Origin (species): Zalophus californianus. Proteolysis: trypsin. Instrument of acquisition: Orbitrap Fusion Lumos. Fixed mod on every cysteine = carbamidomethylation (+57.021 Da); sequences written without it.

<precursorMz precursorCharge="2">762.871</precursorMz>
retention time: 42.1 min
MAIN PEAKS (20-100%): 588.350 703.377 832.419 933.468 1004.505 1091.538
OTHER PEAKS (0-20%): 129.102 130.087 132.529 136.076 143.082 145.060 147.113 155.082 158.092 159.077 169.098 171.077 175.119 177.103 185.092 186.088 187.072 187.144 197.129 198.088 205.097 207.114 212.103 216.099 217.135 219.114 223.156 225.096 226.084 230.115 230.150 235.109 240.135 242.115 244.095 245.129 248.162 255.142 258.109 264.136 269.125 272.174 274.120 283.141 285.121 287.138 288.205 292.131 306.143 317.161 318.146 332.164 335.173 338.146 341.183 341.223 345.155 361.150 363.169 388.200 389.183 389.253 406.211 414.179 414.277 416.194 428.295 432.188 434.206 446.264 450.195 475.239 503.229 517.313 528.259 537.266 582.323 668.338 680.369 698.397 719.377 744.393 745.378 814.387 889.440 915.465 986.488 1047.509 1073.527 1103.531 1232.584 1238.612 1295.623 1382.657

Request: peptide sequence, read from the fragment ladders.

The precursor's neutral mass is 1523.727 Da, given m/z 762.871 and charge 2+.

y series, C-terminal residue first, counted from water plus a proton (19.018):
y1 175.119: +156.101 = R
y2 288.205: +113.086 = L/I
y3 389.253: +101.048 = T
y4 517.313: +128.060 = Q
y5 588.350: +71.037 = A
y6 703.377: +115.027 = D
y7 832.419: +129.042 = E
y8 933.468: +101.049 = T
y9 1004.505: +71.037 = A
y10 1091.538: +87.033 = S
y11 1238.612: +147.074 = F
y12 1295.623: +57.011 = G
y13 1382.657: +87.034 = S
Final y -> MH+: 142.08 = possibly A + A

b ladder as read from the N-terminus, with a proton (1.007) as the base:
b2 143.082: +142.075 = possibly A + A
b3 230.115: +87.033 = S
b4 287.138: +57.023 = G
b5 434.206: +147.068 = F

What the steps support is (142.075 Da)SGFSATEDAQTLR; they leave the rest open. Mass does not tell L from I, so L stands for either.

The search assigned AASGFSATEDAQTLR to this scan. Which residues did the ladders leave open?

142.075 Da is AA, whose residues add up to 142.074.
Calculated mass 1523.722 Da; observed 1523.727 Da.

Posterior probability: 99%
Peak assignments: 1091.538 [y10] | 933.468 [y8] | 1004.505 [y9] | 588.350 [y5] | 832.419 [y7] | 703.377 [y6] | 175.119 [y1] | 1238.612 [y11] | 292.131 [int SGF] | 269.125 [b4-H2O] | 1073.527 [y10-H2O] | 143.082 [b2] | 1295.623 [y12] | 1382.657 [y13] | 406.211 [a5] | 274.120 [int SGF-H2O] | 389.253 [y3] | 517.313 [y4] | 216.099 [int ASG] | 363.169 [int ASGF] | 288.205 [y2] | 503.229 [b6-H2O] | 212.103 [b3-H2O] | 230.115 [b3] | 986.488 [y9-H2O] | 915.465 [y8-H2O] | 537.266 [y10-H2O(2+)] | 287.138 [b4] | 198.088 [int ASG-H2O] | 159.077 [int AS] | 235.109 [int FS] | 177.103 [int GF-CO] | 207.114 [int FS-CO] | 416.194 [b5-H2O] | 187.072 [int DA] | 434.206 [b5] | 145.060 [int SG] | 205.097 [int GF] | 158.092 [y1-NH3]